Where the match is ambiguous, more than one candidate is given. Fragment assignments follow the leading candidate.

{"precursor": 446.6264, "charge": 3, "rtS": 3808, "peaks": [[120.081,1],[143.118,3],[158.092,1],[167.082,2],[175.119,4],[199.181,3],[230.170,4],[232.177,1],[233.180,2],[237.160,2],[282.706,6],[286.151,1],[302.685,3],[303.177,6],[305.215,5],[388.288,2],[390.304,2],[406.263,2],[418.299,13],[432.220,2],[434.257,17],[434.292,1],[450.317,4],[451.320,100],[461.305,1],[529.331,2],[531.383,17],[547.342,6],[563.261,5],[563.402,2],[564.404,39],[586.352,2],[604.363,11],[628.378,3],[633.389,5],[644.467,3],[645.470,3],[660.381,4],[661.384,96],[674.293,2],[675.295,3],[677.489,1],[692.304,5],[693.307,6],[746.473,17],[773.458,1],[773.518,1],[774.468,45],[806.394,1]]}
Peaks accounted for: 451.32 is y1, 564.40 is y2, 282.71 is y2^2, 677.49 is y3, 434.26 is b1, 547.34 is b2, 604.36 is b3, 661.38 is b4, 774.47 is b5, 434.29 is y1-NH3, 529.33 is b2-H2O, 586.35 is b3-H2O, 406.26 is a1, 633.39 is a4, 746.47 is a5, 305.22 is tag ion
Proposed sequence: [+304.2071]-ELGGILK[+304.2071], 0.75; else [+304.2071]-ELGGLLK[+304.2071], 0.25
Precursor neutral mass: 1336.857 Da

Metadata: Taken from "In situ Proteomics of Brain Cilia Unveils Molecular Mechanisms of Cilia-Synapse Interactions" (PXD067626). Source species: Mus musculus. Peptides were produced with trypsin as the protease. For these spectra the fragmentation method was HCD.